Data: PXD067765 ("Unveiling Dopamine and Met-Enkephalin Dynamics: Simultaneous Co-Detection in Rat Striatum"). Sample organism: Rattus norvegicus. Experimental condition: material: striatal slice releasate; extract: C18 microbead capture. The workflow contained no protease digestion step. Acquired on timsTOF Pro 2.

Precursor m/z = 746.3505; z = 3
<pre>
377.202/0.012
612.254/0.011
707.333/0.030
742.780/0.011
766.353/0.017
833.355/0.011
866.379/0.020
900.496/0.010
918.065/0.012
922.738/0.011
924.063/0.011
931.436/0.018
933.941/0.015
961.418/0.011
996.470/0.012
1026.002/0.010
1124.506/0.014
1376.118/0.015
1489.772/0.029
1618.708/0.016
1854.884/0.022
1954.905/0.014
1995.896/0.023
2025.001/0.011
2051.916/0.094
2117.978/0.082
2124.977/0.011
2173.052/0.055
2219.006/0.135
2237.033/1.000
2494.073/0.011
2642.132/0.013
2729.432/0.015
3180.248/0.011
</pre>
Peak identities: 377.202 y3 +KET, 766.353 y6 +M[+15.9949]IE, 1124.506 y9 +TEQ, 933.941 y16^2, 1995.896 y17 +E, 1618.708 b14, 2117.978 b18, 2237.033 parent
First choice: [+42.0106]-AKEGVEKAEETEQM[+15.9949]IEKET
Estimated confidence: 90%
Modifications: acetylation on the N-terminus and oxidation on M14
Molecular formula: C92H153N23O39S
Calculated monoisotopic mass: 2236.0417 Da
Precursor error: -5.4 ppm
Intensity explained: 66%
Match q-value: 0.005
Protein: Vesicle amine transport 1-like (Vat1l, M0R3N4)
Protein's organism: Rattus norvegicus
Observed mass: 2236.030 Da
Order not fixed by the main ion series: A1-K2, G4-E10, T11-Q13, I15-E16, K17-E18